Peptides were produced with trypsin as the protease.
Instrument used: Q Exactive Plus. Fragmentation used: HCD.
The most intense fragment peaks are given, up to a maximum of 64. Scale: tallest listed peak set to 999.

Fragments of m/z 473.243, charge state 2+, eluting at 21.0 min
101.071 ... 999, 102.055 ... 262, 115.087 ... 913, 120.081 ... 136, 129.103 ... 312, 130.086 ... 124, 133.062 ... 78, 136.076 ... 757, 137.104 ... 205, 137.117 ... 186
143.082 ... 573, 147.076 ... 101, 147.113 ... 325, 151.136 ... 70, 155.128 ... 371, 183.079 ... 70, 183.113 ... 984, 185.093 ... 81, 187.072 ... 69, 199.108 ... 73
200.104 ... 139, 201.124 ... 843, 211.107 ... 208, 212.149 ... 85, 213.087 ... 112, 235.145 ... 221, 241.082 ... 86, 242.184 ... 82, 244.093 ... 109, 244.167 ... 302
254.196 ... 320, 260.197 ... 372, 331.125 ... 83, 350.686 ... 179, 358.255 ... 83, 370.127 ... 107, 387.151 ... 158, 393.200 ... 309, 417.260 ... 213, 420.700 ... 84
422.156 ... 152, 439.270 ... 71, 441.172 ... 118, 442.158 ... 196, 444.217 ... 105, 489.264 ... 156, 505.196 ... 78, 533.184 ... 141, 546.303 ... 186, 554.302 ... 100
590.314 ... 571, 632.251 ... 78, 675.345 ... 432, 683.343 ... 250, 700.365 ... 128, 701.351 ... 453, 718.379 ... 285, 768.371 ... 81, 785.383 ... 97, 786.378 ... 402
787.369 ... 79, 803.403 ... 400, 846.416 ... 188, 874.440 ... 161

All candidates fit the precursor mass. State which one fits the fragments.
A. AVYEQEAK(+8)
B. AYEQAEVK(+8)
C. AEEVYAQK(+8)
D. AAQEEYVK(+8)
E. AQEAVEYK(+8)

The answer is D, AAQEEYVK(+8).

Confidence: 99%
Peak labels: {"y1": 155.128, "y2": 254.196, "y3": 417.260, "y4": 546.303, "y5": 675.345, "y6": 803.403, "y7": 874.440, "b2": 143.082, "y1-H2O": 137.117, "y6-NH3": 786.378, "y6-H2O²⁺": 393.200, "a2": 115.087, "internal-QEE": 387.151, "internal-EEY": 422.156, "immonium Q": 101.071, "immonium E": 102.055, "immonium Y": 136.076}